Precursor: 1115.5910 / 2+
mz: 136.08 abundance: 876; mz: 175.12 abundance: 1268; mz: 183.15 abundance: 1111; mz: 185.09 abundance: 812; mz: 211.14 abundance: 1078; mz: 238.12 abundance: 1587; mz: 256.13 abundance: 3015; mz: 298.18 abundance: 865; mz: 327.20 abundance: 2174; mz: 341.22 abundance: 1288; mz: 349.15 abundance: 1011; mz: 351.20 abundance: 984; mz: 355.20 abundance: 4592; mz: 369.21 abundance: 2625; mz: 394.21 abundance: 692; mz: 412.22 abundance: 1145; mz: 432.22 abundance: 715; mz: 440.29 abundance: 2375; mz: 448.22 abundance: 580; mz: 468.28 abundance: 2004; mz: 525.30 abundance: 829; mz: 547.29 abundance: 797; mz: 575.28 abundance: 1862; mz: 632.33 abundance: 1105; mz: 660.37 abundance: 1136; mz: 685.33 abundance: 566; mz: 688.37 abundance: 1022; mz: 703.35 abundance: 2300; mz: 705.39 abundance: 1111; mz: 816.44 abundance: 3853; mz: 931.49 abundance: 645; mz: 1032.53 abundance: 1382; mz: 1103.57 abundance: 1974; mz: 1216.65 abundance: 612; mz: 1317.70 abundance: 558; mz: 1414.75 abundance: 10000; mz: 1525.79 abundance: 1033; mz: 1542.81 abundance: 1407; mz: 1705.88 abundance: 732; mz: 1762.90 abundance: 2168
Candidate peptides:
- IPSAVGYQPTLATDLASLQER | 99%
Monoisotopic mass: 2229.1641 Da; Error: +1.5 ppm; Matched intensity: 67%; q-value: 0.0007; Neutral mass: 2229.167 Da; Residues whose order the peaks leave open: I1-P2, Q8-P9, D14-A16, S17-L18, Q19-E20
Identified fragments: imm(Y) = 136.08 | y1 = 175.12 | a2 = 183.15 | int. PS = 185.09 | b2 = 211.14 | int. PSA-H2O = 238.12 | int. PSA = 256.13 | b3 = 298.18 | a4 = 341.22 | int. GYQ = 349.15 | b4-H2O = 351.20 | int. PSAV = 355.20 | b4 = 369.21 | int. PSAVG = 412.22 | y3 = 432.22 | a5 = 440.29 | int. VGYQ = 448.22 | b5 = 468.28 | b6 = 525.30 | int. PSAVGY = 575.28 | y5 = 632.33 | a7 = 660.37 | b7 = 688.37 | y8 = 931.49 | y9 = 1032.53 | y10 = 1103.57 | y11 = 1216.65 | y12 = 1317.70 | y14-NH3 = 1525.79 | y14 = 1542.81 | y15 = 1705.88 | y16 = 1762.90

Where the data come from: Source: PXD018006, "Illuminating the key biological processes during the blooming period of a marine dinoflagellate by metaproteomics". This sample is of Prorocentrum donghaiense origin. Proteolysis was carried out with trypsin. Run on Q Exactive HF, fragmented with HCD.